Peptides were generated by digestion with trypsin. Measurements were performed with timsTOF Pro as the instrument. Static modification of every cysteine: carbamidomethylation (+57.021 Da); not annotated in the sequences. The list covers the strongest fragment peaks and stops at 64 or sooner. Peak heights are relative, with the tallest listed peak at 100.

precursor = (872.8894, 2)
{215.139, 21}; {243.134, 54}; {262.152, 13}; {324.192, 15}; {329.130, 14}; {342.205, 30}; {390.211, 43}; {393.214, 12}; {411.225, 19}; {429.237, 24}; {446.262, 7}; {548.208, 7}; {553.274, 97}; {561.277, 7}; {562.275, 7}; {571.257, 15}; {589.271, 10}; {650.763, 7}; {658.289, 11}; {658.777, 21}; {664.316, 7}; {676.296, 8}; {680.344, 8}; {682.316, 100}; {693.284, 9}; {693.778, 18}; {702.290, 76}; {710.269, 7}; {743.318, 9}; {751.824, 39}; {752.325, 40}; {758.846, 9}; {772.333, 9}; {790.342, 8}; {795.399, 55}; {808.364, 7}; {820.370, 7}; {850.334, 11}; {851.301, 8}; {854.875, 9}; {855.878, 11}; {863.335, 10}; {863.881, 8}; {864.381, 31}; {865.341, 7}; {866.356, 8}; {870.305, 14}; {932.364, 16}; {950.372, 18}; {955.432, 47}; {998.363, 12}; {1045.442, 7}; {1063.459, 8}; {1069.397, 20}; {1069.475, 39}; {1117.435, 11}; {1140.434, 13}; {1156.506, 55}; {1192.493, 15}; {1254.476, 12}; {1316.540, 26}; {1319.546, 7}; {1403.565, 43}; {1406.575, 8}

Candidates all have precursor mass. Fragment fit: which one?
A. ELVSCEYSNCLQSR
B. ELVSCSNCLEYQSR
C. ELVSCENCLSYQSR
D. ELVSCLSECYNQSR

B, that is, ELVSCSNCLEYQSR. b and y ions matched: 13 for A, 23 for B, 15 for C and 13 for D.

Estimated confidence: high
Explained peaks: a2 at 215.139, b2 at 243.134, y2 at 262.152, b3-H2O at 324.192, b3 at 342.205, y3 at 390.211, b4-H2O at 411.225, b4 at 429.237, y4 at 553.274, b5-H2O at 571.257, b5 at 589.271, b6-H2O at 658.289, y10++ at 658.777, b6 at 676.296, y5 at 682.316, y11-H2O++ at 693.284, y11-NH3++ at 693.778, y11++ at 702.290, y12-NH3++ at 743.318, y12++ at 751.824, y12++ isotope at 752.325, b7-H2O at 772.333, b7 at 790.342, y6 at 795.399, y13++ at 808.364, prec-H2O++ at 863.881, prec-NH3++ at 864.381, b8-H2O at 932.364, b8 at 950.372, y7 at 955.432, b9-H2O at 1045.442, b9 at 1063.459, y8 at 1069.475, y9 at 1156.506, b10 at 1192.493, y10 at 1316.540, y11 at 1403.565